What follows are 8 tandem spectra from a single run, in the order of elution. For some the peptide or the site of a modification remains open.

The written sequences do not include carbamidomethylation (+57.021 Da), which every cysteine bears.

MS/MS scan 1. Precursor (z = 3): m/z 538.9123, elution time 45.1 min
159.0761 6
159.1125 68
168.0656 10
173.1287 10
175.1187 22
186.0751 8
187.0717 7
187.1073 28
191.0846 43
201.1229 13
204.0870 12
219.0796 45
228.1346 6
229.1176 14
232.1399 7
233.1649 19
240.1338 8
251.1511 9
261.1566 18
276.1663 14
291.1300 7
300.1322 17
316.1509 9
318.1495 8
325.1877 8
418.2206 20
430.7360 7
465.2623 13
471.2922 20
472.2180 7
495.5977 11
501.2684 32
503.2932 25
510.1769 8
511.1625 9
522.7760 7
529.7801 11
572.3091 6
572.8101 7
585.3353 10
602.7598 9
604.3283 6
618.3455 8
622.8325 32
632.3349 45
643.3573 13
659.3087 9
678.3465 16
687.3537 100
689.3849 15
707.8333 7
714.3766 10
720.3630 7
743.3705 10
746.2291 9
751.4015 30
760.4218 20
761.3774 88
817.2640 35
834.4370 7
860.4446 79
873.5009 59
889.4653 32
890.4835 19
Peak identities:
- y2 +NK, 261.16
- y4 +PL, 471.29
- y5 +N, 585.34
- y6 +E, 714.38
- b4-H2O, 510.18
- b4-NH3, 511.16
Ranking:
1) QHM[Oxidation]DVSGEENPLNK picked at isotope +1 | 65%
2) none of these | 35%

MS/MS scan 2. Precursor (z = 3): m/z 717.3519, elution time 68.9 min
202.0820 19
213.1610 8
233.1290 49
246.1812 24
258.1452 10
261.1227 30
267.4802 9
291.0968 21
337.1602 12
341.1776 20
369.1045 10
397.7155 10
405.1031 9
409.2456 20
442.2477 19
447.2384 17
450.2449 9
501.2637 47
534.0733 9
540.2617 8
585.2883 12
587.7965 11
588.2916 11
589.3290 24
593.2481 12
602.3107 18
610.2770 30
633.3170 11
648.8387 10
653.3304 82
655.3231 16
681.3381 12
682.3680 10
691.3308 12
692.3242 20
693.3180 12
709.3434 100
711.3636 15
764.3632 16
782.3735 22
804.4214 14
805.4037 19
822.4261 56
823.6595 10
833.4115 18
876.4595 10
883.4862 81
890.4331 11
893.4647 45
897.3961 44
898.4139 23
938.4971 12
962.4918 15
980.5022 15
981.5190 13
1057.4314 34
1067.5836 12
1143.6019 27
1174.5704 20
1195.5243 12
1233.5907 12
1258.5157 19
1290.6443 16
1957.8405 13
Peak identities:
- b3 +QAH, 337.16
- b4 +L, 450.24
- b5 +C, 610.28
- b6 +V, 709.34
- b7 +L, 822.43
- b8 +A, 893.46
- b8++, 447.24
- b9 +S, 980.50
- y7-H2O, 876.46
- b5-NH3, 593.25
- b6-H2O, 691.33
- b6-NH3, 692.32
- b7-H2O, 804.42
- b7-NH3, 805.40
- b9-H2O, 962.49
Ranking:
1) QAHLCVLASNCDKPMYIK picked at isotope +2 | 90%
Modifications: only the fixed ones; Cleavages seen: 7 of 17; Residues whose order the peaks leave open: Q1-H3, N10-K18

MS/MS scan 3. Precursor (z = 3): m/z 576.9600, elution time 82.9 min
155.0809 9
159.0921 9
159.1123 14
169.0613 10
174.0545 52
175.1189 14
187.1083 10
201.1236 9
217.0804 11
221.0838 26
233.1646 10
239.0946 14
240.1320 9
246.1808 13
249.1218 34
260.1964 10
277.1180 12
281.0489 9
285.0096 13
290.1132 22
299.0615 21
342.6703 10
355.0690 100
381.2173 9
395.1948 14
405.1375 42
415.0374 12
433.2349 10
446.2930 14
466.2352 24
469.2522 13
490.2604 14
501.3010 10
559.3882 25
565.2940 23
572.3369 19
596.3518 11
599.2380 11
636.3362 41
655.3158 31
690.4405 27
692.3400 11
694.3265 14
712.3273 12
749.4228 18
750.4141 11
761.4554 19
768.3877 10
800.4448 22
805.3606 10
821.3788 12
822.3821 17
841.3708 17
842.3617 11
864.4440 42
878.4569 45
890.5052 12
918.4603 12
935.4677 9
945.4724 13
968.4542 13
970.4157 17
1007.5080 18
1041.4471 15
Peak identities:
- y5, 469.25
- y7 +GE, 655.32
- y8 +L, 768.39
- y9++ +P, 433.23
Ranking:
1) SPFQFTVGPLGEGGAHK | 60%
2) none of these | 40%

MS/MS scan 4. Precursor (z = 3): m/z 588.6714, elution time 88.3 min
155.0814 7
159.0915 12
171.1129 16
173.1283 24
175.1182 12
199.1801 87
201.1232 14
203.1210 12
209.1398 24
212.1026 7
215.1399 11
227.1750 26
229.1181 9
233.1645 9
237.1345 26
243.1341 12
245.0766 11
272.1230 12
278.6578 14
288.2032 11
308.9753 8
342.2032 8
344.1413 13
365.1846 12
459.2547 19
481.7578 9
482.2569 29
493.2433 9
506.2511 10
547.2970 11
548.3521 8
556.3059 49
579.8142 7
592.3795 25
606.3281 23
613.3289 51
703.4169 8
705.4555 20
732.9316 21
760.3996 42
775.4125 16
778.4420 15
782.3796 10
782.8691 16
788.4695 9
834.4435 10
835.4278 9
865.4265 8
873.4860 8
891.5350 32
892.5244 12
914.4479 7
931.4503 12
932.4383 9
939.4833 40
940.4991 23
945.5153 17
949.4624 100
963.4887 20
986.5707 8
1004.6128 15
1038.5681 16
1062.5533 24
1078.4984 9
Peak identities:
- y5, 459.25
- y6 +P, 556.31
- y6++, 278.66
- y7 +G, 613.33
- y8 +F, 760.40
- y9 +L, 873.49
- y10 +L, 986.57
- y15++, 732.93
- b2 +GI, 171.11
- b8, 778.44
- b9 +L, 891.54
- b10 +L, 1004.61
- internal-PPKGVL, 592.38
Ranking:
1) GIEPPKGVLLFGPPGTGK | 90%
Modifications: none; Cleavages seen: 8 of 17; Termini: one end was not made by the enzyme; Residues whose order the peaks leave open: G1-I2, P4-V8, P14-K18

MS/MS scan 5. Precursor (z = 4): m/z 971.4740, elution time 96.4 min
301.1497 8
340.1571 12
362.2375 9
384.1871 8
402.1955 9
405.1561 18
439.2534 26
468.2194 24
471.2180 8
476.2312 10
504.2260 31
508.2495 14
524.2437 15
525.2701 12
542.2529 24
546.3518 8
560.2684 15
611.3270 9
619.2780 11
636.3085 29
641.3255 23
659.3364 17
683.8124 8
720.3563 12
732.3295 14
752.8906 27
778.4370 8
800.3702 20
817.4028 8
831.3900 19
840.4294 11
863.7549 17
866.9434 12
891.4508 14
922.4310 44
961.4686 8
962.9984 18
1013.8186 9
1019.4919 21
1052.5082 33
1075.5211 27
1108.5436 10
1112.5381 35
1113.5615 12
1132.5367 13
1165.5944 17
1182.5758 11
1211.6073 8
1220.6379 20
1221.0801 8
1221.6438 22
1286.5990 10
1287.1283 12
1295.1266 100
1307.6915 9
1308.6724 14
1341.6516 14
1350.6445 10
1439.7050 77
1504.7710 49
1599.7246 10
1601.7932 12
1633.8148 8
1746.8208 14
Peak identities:
- y3 +SKK, 362.24
- y5 +AI, 546.35
- y9, 1113.56
- y11 +NN, 1341.65
- y13 +FI, 1601.79
- y18++, 1132.54
- y20+++ +EV, 831.39
- y21++ +P, 1295.13
- y21+++, 863.75
- y25+++, 1019.49
- y27+++ +PA, 1075.52
- y28+++ +V, 1108.54
- b4, 301.15
- b5 +T, 402.20
- b7 +SA, 560.27
- b8 +V, 659.34
- y21-NH3++, 1286.60
- y22-NH3++, 1350.64
- b5-H2O, 384.19
- b6-H2O, 471.22
- b7-H2O, 542.25
- b8-H2O, 641.33
- internal-PNQQ, 468.22
- internal-PAPNQ, 508.25
- internal-PAPNQQ, 636.31
Ranking:
1) SAAATSAVPAPNQQPEVFCNQIFINNEWHDAISKK | 90%
Modifications: only the fixed ones; Cleavages seen: 13 of 34; Termini: one end was not made by the enzyme; Residues whose order the peaks leave open: S1-A4, S6-A7, P9-A10, P11-Q14, E16-V17, F18-I22, F23-I24, E27-D30, A31-I32, S33-K35

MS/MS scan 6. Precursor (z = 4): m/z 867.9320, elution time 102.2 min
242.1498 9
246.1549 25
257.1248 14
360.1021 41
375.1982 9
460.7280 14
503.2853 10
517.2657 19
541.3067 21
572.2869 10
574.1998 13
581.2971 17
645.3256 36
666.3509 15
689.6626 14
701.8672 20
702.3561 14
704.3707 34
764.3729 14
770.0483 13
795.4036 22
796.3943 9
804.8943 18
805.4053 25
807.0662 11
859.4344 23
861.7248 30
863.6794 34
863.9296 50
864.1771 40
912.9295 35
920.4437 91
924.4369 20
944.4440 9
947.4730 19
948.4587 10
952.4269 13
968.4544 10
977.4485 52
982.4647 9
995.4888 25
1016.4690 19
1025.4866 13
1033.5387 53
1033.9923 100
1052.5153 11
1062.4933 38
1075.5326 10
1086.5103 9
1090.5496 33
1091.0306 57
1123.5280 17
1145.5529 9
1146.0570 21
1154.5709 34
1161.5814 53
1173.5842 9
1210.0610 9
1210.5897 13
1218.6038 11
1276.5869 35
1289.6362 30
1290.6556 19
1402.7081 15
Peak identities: -
Ranking: none found

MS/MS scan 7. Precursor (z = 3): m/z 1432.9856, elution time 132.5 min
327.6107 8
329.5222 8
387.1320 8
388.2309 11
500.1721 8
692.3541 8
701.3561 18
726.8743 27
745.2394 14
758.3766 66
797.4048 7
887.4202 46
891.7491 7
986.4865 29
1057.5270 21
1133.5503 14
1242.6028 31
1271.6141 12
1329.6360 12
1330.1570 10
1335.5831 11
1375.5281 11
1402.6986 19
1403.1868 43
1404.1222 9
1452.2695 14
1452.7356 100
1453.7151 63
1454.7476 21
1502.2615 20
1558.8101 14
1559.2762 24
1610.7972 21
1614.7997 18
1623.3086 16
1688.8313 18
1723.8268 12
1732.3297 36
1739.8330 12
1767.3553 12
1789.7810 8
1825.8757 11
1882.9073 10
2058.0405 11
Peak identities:
- y3 +NVR, 388.23
- y6 +PSE, 701.36
- y7 +G, 758.38
- y8 +E, 887.42
- y9 +V, 986.49
- y10 +A, 1057.53
- y12 +GQ, 1242.60
- y14 +PL, 1452.74
- y14++, 726.87
- y16 +GT, 1610.80
- y17 +Q[Deamidated], 1739.83
- y25++, 1329.64
- y26++ +F, 1403.19
- y28++ +VV, 1502.26
- y29++ +N, 1559.28
- y30++ +Q, 1623.31
- y31++ +M, 1688.83
- y32++ +S, 1732.33
- y16-NH3++, 797.40
- y30-NH3++, 1614.80
- y32-NH3++, 1723.83
- b3-H2O, 387.13
- b6-H2O, 745.24
- b12-H2O, 1375.53
- b23-NH3++, 1335.58
- b33-H2O++, 1789.78
Ranking:
1) EM[Oxidation]QENDASMQNVVFDYLHATAFQ[Deamidated]GTPLGQAVEGPSENVR | 55%
2) EM[Oxidation]QENDASMQN[Deamidated]VVFDYLHATAFQGTPLGQAVEGPSENVR | 5%
3) none of these | 40%

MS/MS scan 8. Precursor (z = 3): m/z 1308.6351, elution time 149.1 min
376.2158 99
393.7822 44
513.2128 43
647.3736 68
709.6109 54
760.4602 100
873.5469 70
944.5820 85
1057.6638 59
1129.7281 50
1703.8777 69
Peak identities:
- y3 +TQK, 376.22
- y6 +TAV, 647.37
- y7 +L, 760.46
- y8 +I, 873.55
- y9 +A, 944.58
- y10 +L, 1057.66
Ranking:
1) AFELDDTDAESGAAAVDLSVELEDTETALAILTAVTQK picked at isotope +1 | 60%
2) none of these | 40%

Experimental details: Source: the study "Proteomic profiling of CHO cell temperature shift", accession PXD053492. The biological material was derived from Cricetulus griseus. The protease used was trypsin. Peptides were fragmented with HCD and the spectra were recorded on Orbitrap Eclipse.